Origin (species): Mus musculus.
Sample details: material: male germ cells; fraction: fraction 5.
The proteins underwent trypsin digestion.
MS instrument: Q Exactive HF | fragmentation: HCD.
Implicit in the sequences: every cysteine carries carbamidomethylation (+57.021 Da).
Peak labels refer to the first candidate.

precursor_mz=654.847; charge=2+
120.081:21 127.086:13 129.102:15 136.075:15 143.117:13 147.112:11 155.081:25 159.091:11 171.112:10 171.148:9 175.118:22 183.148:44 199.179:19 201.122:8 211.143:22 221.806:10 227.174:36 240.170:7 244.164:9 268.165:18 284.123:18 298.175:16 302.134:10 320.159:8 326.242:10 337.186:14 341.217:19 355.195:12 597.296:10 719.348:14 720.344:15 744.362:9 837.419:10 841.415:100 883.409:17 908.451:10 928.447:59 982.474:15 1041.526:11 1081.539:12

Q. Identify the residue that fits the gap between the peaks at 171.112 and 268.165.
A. It works out to 97.053, which fits proline (P) (residue mass 97.053).

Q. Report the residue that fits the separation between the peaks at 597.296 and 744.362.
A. The residue matching the gap of 147.066 is phenylalanine (F), residue mass 147.068.

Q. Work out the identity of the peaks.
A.
175.12 → y1
597.30 → y5
744.36 → y6
841.42 → y7
928.45 → y8
1041.53 → y9
171.11 → b2
268.17 → b3
143.12 → a2
240.17 → a3
127.09 → internal GP-CO
155.08 → internal GP
183.15 → internal PL-CO
201.12 → internal LS
211.14 → internal PL
298.18 → internal PLS
355.20 → internal GPLS
120.08 → Imm-F
136.08 → Imm-Y

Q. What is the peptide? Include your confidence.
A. IGPLSPFTSAYR (prob. 0.99)

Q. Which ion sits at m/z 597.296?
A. Assignment for m/z 597.296: y5, i.e. the last 5 residues (TSAYR), charge 1+.

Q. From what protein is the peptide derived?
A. SPT3, SAGA and STAGA complex component (Supt3, Q8BVY4), residues 354 to 365.